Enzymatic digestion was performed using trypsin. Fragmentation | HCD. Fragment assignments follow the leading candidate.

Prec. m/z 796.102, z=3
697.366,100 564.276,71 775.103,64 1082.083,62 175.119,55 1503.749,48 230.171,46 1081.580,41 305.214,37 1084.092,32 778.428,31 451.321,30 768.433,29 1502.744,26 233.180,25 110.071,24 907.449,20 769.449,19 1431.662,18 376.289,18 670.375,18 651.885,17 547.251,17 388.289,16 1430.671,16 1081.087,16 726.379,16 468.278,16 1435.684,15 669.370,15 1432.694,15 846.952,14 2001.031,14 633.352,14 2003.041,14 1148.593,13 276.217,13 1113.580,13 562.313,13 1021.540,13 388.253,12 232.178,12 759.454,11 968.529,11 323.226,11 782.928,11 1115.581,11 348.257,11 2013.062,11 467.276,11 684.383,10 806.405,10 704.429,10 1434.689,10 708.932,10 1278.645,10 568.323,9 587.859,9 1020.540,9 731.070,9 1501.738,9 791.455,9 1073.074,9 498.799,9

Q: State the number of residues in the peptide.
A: 14 residues.

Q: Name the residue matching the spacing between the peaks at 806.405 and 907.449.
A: The residue mass of threonine (T) is 101.048, which matches the gap of 101.044.

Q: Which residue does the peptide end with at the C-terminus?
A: R, that is, arginine.

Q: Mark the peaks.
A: 175.119 = y1 +R, 564.276 = y4 +PYE, 806.405 = y6 +LE, 907.449 = y7 +T, 1020.540 = y8 +L, 1148.593 = y9 +Q, 1502.744 = y12 +PQE, 547.251 = y4-NH3, 305.214 = intact tag, 1503.749 = y12 isotope

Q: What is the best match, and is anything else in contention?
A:
  (+304.21)-M(+15.99)K(+304.21)PQEQLTLEPYER - 0.99

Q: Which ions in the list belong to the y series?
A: y1, y4, y6, y7, y8, y9 and y12.

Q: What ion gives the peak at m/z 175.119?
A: At m/z 175.119 the ion is y1, which denotes the last residue (R), charge 1+.

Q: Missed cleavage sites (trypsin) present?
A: No.

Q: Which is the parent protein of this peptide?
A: rRNA 2'-O-methyltransferase fibrillarin (FBL, P22087), residues 291 to 304.